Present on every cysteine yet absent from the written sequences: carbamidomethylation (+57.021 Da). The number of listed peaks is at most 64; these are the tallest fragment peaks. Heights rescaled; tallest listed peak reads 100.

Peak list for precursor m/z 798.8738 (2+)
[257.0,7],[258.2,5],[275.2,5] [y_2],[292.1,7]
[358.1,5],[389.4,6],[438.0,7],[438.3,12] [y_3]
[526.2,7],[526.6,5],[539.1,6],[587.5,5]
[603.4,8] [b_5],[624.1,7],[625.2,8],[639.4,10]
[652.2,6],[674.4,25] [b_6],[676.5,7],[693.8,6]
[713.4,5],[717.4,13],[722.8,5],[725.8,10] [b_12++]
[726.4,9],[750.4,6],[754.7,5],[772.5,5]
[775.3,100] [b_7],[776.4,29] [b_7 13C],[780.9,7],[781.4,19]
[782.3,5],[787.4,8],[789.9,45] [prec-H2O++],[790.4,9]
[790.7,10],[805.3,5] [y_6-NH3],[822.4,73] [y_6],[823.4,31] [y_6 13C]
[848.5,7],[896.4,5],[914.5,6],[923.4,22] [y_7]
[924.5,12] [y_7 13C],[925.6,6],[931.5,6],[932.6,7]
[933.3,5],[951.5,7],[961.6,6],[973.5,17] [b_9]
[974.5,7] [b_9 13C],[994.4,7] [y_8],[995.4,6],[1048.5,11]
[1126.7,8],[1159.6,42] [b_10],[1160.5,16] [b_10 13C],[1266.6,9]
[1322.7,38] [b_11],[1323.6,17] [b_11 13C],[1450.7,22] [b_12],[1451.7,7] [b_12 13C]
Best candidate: RSPFDATPTWYQQ
Confidence in the match: very high
Modified residues: none; Bond coverage: 7 of 12; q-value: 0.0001; Residues the ladder does not order: R1-D5, P8-T9

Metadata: Species of origin: Prymnesium parvum. Sample details: strain: 12B1; material: lyophilized cell pellet; extract: tryptic peptides (urea/SDS lysate). Digestion was done with trypsin. Tandem mass spectra were obtained on Orbitrap Fusion by means of CID fragmentation. MS2 resolution: low (0.5 m/z tolerance).